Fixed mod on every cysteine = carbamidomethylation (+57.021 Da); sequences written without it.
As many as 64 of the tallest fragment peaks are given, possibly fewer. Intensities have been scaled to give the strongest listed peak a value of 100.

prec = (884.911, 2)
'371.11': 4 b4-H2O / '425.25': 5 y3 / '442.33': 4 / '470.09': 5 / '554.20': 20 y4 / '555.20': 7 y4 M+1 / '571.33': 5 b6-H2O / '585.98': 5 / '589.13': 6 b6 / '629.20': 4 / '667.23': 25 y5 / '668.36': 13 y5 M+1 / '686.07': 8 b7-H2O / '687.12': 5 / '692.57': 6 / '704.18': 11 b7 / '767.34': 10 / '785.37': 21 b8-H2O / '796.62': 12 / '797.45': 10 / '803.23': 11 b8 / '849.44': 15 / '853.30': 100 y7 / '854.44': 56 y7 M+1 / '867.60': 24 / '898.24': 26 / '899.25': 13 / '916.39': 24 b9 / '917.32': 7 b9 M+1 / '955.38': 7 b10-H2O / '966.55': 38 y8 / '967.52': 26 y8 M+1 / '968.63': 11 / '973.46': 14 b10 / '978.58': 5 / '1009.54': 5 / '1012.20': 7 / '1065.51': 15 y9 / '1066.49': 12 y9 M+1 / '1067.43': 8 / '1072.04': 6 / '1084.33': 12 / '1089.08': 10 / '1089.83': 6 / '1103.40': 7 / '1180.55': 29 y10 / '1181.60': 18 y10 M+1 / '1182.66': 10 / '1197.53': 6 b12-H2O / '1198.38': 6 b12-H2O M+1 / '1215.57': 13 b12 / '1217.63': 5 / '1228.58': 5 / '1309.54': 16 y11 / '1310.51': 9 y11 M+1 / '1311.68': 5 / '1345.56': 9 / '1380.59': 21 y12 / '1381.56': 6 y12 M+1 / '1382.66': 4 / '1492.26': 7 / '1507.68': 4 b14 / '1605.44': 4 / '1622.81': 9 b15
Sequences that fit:
1. TGTEAEDVLGELEYDK: 99%
Modified residues: none | Matched intensity: 68% | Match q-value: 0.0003 | Species: Homo sapiens | Measured neutral mass: 1767.807 Da

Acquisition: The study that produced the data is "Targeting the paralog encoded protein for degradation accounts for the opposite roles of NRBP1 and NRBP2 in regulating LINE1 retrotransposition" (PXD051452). Species sampled: Homo sapiens. Conditions of this sample: strain: MCF-7; material: cells; extract: immunoprecipitate, in-gel trypsin digest. Cleaved with trypsin. Fragment m/z values are accurate only to about 0.5.